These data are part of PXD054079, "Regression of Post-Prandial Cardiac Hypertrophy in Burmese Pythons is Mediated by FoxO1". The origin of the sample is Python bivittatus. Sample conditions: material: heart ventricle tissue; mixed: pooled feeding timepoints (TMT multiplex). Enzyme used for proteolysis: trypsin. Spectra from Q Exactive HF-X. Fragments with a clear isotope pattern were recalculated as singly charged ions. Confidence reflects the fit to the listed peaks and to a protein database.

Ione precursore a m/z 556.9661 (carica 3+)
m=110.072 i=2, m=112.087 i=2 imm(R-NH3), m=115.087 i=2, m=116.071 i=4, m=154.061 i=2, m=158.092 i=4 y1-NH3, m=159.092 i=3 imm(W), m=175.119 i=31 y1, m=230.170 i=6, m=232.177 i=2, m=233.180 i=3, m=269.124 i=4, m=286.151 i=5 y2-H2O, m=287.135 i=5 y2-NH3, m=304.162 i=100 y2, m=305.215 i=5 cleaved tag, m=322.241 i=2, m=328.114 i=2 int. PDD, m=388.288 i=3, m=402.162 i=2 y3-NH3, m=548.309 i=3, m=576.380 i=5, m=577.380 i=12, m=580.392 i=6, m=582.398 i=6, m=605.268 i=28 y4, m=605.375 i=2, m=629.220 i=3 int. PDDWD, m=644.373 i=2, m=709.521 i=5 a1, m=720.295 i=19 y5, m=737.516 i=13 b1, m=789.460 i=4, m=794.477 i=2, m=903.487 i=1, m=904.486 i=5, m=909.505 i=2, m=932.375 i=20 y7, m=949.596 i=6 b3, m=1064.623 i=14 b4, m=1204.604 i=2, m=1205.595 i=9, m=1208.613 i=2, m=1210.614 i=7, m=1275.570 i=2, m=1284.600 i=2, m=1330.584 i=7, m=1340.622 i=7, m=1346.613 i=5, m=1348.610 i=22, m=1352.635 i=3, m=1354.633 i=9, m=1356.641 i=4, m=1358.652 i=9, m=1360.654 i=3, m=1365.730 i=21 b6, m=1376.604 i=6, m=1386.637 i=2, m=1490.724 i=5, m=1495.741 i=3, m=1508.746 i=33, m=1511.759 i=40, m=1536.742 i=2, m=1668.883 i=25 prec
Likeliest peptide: [TMTpro]-K[TMTpro]PDDWDER (confident, 99%)
Modifications: a TMTpro tag on the N-terminus and a TMTpro tag on K1; Precursor error: +0.0 ppm; Source protein: Calreticulin (CALR, A0A9F2WBT7); Protein positions: 214-221; Species: Python bivittatus